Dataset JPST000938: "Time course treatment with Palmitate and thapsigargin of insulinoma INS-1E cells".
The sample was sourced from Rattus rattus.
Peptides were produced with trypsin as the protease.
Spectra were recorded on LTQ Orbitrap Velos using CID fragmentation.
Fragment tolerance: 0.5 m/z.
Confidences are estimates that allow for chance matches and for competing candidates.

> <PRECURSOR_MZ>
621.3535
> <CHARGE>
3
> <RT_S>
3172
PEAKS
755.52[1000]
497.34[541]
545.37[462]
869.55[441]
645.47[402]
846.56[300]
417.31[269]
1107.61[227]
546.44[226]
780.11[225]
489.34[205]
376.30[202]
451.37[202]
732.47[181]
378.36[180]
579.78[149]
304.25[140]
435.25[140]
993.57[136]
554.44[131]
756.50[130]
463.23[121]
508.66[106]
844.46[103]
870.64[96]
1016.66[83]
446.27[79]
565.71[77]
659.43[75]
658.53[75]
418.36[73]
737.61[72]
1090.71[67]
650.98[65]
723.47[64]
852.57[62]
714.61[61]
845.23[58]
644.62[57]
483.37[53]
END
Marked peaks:
304.25 → y2+
376.30 → b1+
378.36 → y6++
417.31 → y3+
418.36 → y3+ isotope
435.25 → y7++
489.34 → b2+
497.34 → b7++
508.66 → y8++
545.37 → y4+
554.44 → b8++
565.71 → y9++
645.47 → b4+
658.53 → y5+
723.47 → b11++
732.47 → b5+
737.61 → y6-H2O+
755.52 → y6+
756.50 → y6+ isotope
780.11 → b12++
844.46 → b13++
846.56 → b6+
852.57 → y7-NH3+
869.55 → y7+
870.64 → y7+ isotope
993.57 → b7+
1016.66 → y8+
1090.71 → b8-NH3+
1107.61 → b8+
Best candidate: [iTRAQ8plex]-AIGVSNFNPLQIER
Posterior probability: 0.99
Molecular formula: C76[13C]7H136N23[15N]O24; Calculated mass: 1861.0365 Da; Share of listed intensity explained: 84%; Backbone bonds with an ion: 12 of 13; Precursor neutral mass: 1861.039 Da; Order taken from the database: G3-V4